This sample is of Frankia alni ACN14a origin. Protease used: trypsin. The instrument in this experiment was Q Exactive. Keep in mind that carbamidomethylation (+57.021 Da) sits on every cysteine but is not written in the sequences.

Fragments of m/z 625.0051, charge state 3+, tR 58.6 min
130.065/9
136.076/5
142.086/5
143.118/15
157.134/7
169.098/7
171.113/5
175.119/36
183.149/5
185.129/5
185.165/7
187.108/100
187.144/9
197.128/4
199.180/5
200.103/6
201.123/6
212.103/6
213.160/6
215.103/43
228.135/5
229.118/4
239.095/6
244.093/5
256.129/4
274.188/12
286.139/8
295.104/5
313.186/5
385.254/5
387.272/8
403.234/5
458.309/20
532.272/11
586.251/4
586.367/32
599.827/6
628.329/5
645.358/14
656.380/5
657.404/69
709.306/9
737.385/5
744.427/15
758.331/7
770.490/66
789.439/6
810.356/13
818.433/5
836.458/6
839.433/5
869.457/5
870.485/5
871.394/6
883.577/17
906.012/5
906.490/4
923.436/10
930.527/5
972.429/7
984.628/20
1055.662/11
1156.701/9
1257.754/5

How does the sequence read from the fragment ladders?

With a charge of 3+, the precursor at m/z 625.0051 amounts to 1871.993 Da as a neutral molecule.

Stepping through the y ions from the C-terminus, beginning from water plus a proton (19.018):
y1 175.119: +156.101 = R
y2 274.188: +99.069 = V
y3 387.272: +113.084 = L/I
y4 458.309: +71.037 = A
y5 586.367: +128.058 = Q
y6 657.404: +71.037 = A
y7 770.490: +113.086 = L/I
y8 883.577: +113.087 = L/I
y9 984.628: +101.051 = T
y10 1055.662: +71.034 = A
y11 1156.701: +101.039 = T
y12 1257.754: +101.053 = T
Between the last y ion and the whole peptide (MH+): 615.25 = residues left unassigned

b series (read from the N-terminus; start 1.007, a proton):
b2 215.103: +214.096 = a gap that could be D + V
b3 286.139: +71.036 = A

Between the cleavages of b 286.139 and y 1257.754, by the precursor mass: 330.12 = residues left unassigned

Putting the steps together: [214.096]A[330.12]TTATLLAQALVR. This is not a full sequence. Mass does not tell L from I, so L stands for either.

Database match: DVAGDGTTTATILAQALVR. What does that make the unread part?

The gap of 214.096 is DV, calculated 214.095.
The gap of 330.12 is GDGT, calculated 330.118.
The whole peptide comes to 1871.995 Da, against 1871.993 measured.

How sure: secure
Fragment annotation: 187.11 = a_2, 657.40 = y_6, 770.49 = y_7, 215.10 = b_2, 175.12 = y_1, 586.37 = y_5, 984.63 = y_9, 458.31 = y_4, 883.58 = y_8, 143.12 = VA-CO internal, 274.19 = y_2, 1055.66 = y_10, 1156.70 = y_11, 286.14 = b_3, 387.27 = y_3, 157.13 = LA-CO internal, 972.43 = b_11-H2O, 185.17 = LV-CO internal, 213.16 = LV internal, 200.10 = AQ internal, 244.09 = AGD internal, 171.11 = VA internal, 1257.75 = y_12, 185.13 = LA internal, 228.14 = VAG internal, 870.49 = y_18-H2O²⁺, 313.19 = LAQ internal